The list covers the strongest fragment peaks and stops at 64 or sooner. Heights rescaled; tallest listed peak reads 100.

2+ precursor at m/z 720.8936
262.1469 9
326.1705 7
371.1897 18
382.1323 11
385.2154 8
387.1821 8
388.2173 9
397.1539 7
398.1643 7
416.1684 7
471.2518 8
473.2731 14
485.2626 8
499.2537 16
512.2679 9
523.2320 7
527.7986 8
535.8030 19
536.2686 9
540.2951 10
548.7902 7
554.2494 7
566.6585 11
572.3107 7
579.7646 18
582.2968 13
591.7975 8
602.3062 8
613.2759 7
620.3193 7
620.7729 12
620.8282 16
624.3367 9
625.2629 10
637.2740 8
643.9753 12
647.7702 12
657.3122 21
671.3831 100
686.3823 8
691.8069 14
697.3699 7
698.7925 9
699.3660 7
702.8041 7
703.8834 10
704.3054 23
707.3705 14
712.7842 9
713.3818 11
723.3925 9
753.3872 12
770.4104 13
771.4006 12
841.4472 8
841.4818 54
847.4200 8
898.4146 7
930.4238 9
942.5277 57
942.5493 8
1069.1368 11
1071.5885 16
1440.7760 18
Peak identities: 671.38 (y(7)) | 841.48 (y(9) +GL) | 942.53 (y(10) +T) | 535.80 (y(11)++ +Q) | 371.19 (b(4)) | 499.25 (b(5) +Q) | 657.31 (b(7) +TG) | 770.41 (b(8) +L) | 385.22 (y(4)-NH3) | 620.32 (y(13)-NH3++) | 582.30 (b(6)-H2O) | 753.39 (b(8)-NH3) | 471.25 (a(5)) | 1440.78 (parent)
Best candidate: ALDAQTGLPTAGLGR
ID confidence: 85%
Chemical formula: C61H105N19O21
Calculated mass: 1439.7732 Da
Error: -0.4 ppm
Explained intensity: 43%
Backbone bonds with an ion: 5 of 14
Observed mass: 1439.773 Da
Termini: one end was not made by the enzyme
Stretches of unproven order: A1-A4, P9-R15

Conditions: The sample analysed here came from Caulobacter vibrioides NA1000. Sample details: strain: NA1000; medium: PYE. The peptides come from proteins digested with trypsin. Instrument for these spectra: timsTOF Pro.